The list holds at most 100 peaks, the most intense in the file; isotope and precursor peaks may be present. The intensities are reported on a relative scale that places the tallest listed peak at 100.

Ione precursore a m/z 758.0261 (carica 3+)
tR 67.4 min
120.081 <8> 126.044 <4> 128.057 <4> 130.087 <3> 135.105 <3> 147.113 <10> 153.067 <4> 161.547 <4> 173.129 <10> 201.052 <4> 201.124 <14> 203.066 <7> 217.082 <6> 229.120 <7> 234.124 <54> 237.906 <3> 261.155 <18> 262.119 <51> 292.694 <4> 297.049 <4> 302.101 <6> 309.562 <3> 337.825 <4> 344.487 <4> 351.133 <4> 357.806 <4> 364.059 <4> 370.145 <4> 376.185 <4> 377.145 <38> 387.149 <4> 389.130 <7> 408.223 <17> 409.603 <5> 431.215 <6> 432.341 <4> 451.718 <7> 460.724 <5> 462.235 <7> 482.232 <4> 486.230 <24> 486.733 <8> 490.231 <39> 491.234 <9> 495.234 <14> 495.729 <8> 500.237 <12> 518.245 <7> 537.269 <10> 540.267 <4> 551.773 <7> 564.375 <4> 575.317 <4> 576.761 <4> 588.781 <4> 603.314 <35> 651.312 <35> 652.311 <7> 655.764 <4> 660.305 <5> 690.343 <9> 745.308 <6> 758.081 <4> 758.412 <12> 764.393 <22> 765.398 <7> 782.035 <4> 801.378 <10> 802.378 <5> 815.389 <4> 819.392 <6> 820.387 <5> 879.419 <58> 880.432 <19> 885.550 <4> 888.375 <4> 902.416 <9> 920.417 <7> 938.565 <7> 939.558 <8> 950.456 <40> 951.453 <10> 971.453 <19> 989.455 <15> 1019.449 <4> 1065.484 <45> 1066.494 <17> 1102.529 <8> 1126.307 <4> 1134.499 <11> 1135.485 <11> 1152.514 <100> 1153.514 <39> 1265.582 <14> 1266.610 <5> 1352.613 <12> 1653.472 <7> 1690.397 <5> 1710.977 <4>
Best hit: NFDIISETSLSDADLNEFNK, near certain, 99%
Formula: C98H150N24O38
Error: +1.0 ppm
Intensity explained: 71%
Cleavages seen: 16 of 19
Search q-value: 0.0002
Order not shown by the fragments: N1-F2, T8-L10
What each peak is: 120.081 Imm-F, 130.087 y1-NH3, 147.113 y1, 173.129 internal IS-CO, 201.124 internal IS, 203.066 internal SD, 217.082 internal SE, 229.120 internal DI, 234.124 a2, 261.155 y2, 262.119 b2, 302.101 internal DAD, 376.185 internal FDI, 377.145 b3, 389.130 internal SDAD, 408.223 y3, 431.215 internal ISET, 462.235 a4, 490.231 b4, 491.234 b4 M+1, 537.269 y4, 575.317 a5, 576.761 y10²⁺, 603.314 b5, 651.312 y5, 652.311 y5 M+1, 690.343 b6, 764.393 y6, 765.398 y6 M+1, 801.378 b7-H2O, 802.378 b7-H2O M+1, 819.392 b7, 879.419 y7, 902.416 b8-H2O, 950.456 y8, 951.453 y8 M+1, 989.455 b9-H2O, 1065.484 y9, 1066.494 y9 M+1, 1102.529 b10-H2O, 1134.499 y10-H2O, 1135.485 y10-NH3, 1152.514 y10, 1153.514 y10 M+1

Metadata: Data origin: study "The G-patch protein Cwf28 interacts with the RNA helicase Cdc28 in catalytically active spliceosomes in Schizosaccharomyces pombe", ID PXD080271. The sample material stems from Schizosaccharomyces pombe. Conditions of this sample: strain: h- cwf28-TAP::KanMX4; genotype: Cwf28 C-terminally TAP-tagged; material: tandem affinity purification eluate from cells; treatment: bait: Cwf28-TAP; medium: YE + 5S, 32 °C; extract: tandem affinity purification, tryptic digest. Digested with trypsin. Peptides were fragmented with HCD and the spectra were recorded on LTQ Orbitrap Elite.